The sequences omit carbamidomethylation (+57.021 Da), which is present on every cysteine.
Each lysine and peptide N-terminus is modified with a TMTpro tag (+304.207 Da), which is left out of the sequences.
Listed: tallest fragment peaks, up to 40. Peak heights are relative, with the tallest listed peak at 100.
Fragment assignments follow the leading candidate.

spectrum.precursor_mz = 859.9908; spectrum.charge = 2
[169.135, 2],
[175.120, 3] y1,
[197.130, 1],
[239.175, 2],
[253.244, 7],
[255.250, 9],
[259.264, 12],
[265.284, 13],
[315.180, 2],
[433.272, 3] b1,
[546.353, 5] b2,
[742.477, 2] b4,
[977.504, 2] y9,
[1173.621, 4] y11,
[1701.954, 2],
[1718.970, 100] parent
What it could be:
* QLPVPESITGFAR (fairly high)
Chemical formula: C72[13C]7H128N18[15N]2O22
Backbone bonds with an ion: 4 of 12
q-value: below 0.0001
Protein's organism: Cricetulus griseus
Observed mass: 1717.967 Da
Order taken from the database: P3-V4, P5-A12

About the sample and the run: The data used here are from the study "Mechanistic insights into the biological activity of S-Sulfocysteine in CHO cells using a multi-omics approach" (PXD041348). The sample comes from Cricetulus griseus. Recorded for this sample: run type: fraction series; strain: CHO-K1 GS; material: cells; extract: tryptic peptides, high pH reversed-phase fraction; fraction: fraction 3. Proteins were proteolysed with trypsin. Instrument: timsTOF Pro.